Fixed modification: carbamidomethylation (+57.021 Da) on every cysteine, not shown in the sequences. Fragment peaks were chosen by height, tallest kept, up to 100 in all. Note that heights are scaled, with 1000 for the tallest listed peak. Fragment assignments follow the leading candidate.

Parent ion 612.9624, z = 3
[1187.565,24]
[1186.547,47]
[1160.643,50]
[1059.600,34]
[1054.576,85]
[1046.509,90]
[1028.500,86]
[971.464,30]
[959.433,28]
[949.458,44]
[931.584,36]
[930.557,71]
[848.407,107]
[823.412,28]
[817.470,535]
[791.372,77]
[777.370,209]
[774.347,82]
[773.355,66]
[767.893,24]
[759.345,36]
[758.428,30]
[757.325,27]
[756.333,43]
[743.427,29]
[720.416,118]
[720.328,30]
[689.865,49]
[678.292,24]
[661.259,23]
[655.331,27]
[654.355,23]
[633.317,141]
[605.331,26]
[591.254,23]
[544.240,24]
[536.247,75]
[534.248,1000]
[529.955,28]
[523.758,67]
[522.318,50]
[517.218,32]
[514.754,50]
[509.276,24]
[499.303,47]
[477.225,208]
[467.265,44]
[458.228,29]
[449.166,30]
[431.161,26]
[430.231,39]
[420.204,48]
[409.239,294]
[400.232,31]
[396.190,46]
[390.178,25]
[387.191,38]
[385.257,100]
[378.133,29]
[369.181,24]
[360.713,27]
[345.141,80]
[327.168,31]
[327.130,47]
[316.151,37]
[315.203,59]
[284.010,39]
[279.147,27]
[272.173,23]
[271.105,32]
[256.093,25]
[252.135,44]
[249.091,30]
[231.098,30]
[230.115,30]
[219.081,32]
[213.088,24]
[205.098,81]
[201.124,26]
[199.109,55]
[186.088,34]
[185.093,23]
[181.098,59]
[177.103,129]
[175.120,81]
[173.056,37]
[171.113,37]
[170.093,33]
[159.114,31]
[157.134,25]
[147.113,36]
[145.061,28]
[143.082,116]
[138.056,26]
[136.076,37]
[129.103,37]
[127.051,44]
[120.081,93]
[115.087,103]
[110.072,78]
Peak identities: immonium F 120.08, internal GS-H2O 127.05, internal GS 145.06, internal PT-CO 171.11, y1 175.12, a2 177.10, internal PT-H2O 181.10, internal GQ 186.09, internal PT 199.11, internal SL 201.12, b2 205.10, internal TAG 230.12, internal PTAG 327.17, b4 390.18, y4 420.20, y5 477.23, y12-H2O++ 514.75, y6-NH3 517.22, y12++ 523.76, y6 534.25, b6 591.25, y7 633.32, b7-NH3 661.26, b7 678.29, b8-H2O 773.36, b8-NH3 774.35, y9 777.37, b8 791.37, y10 848.41, y11 949.46, b10-H2O 971.46, y12-H2O 1028.50, y12 1046.51, b13-H2O 1186.55
First choice: GFGQSNSLPTAGSVGGGMGR
Confidence: 0.99
Mods: none | Chemical formula: C75H121N25O27S | Calculated monoisotopic mass: 1835.8584 Da | Mass error: +3.8 ppm | Bonds covered: 13 of 19 | Protein: Protein Smaug homolog 1 (SAMD4A, Q9UPU9) | Order not shown by the fragments: G1-F2, G3-Q4, S5-N6, G12-S13, G17-G19

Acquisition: The sample was sourced from Homo sapiens. The protease here was trypsin. Fragmented using HCD.